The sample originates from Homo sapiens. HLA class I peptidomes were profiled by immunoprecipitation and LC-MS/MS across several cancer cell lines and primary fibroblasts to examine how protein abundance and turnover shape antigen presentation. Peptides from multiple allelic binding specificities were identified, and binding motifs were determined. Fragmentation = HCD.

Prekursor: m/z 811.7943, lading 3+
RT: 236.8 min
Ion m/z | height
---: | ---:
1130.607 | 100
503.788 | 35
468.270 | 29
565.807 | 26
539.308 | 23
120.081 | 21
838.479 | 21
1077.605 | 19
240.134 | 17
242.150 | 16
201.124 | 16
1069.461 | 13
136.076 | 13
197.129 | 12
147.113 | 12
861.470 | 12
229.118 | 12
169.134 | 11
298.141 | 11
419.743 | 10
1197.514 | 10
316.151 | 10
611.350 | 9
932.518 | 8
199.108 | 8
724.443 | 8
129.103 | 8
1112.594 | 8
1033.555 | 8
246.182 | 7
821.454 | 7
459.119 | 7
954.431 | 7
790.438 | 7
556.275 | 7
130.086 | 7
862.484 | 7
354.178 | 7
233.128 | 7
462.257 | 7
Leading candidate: IQANLAINPAALLPTAASQISEVK, probability 99%
Modifications: none
Monoisotopic mass: 2432.3639 Da
Precursor error: -1.2 ppm
Intensity explained: 63%
Bonds covered: 12 of 23
Observed mass: 2432.361 Da
Fragment matches: 129.103 -> y(1)-H2O | 130.086 -> y(1)-NH3 | 147.113 -> y(1) | 199.108 -> int. PT | 201.124 -> int. IS | 229.118 -> int. EV | 240.134 -> int. PAA | 242.150 -> b(2) | 246.182 -> y(2) | 298.141 -> int. SEV-H2O | 316.151 -> int. SEV | 354.178 -> int. NPAA | 462.257 -> y(4) | 556.275 -> int. PTAASQ | 565.807 -> y(11)^2 | 611.350 -> b(6) | 724.443 -> b(7) | 790.438 -> y(7) | 821.454 -> b(8)-NH3 | 838.479 -> b(8) | 861.470 -> y(8) | 1033.555 -> y(10) | 1077.605 -> b(11) | 1112.594 -> y(11)-H2O | 1130.607 -> y(11)